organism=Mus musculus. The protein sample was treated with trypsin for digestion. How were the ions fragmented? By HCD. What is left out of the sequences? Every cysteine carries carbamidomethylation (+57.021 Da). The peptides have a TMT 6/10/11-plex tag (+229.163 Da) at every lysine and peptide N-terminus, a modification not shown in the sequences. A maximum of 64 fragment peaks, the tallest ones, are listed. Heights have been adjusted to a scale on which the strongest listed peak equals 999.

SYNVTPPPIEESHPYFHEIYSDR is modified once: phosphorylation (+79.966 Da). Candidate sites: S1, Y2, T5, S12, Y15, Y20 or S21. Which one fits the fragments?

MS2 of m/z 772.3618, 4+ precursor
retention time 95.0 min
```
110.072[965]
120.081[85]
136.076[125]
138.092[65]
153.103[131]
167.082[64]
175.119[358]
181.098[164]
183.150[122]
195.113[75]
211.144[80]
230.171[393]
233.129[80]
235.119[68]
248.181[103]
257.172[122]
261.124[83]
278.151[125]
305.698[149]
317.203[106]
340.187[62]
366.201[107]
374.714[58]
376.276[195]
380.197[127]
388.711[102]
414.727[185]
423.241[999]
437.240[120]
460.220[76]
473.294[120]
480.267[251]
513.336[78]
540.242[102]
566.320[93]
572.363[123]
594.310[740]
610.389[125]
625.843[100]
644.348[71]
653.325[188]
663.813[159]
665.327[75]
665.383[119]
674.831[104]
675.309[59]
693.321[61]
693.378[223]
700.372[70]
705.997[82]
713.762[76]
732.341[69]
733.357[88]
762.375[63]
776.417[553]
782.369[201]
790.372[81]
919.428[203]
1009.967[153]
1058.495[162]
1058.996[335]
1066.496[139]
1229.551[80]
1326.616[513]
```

Fits T5, not Y2: b2 at 480.267, b3 at 594.310 and b4 at 693.378. Localization to T5 is in line with b2 at 480.267, b3 at 594.310 and b4 at 693.378; localization to S1 is not. The signal assigned to y17^3 at 705.997, y16^2 at 1009.967 and y17^2 at 1058.495 is compatible with T5 and not with S12. The modified site is T5, giving SYNVT(+79.97)PPPIEESHPYFHEIYSDR.

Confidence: 0.99
Labelled peaks: immonium H (110.072); immonium F (120.081); immonium Y (136.076); y1 (175.119); internal-PI-CO (183.150); internal-PP (195.113); internal-PI (211.144); whole tag (230.171); internal-PY-CO (233.129); internal-HP (235.119); internal-PY (261.124); b1 (317.203); internal-PIE (340.187); internal-PPIE (437.240); y7^2 (460.220); b2 (480.267); y4 (540.242); a3 (566.320); b3 (594.310); y5 (653.325); y10^2 (663.813); a4 (665.383); internal-PIEESH (693.321); b4 (693.378); y17^3 (705.997); y11^2 (732.341); b5-H3PO4 (776.417); y6 (782.369); y7 (919.428); y16^2 (1009.967); y17^2 (1058.495); y17^2 13C (1058.996); y8 (1066.496); y9 (1229.551); y10 (1326.616)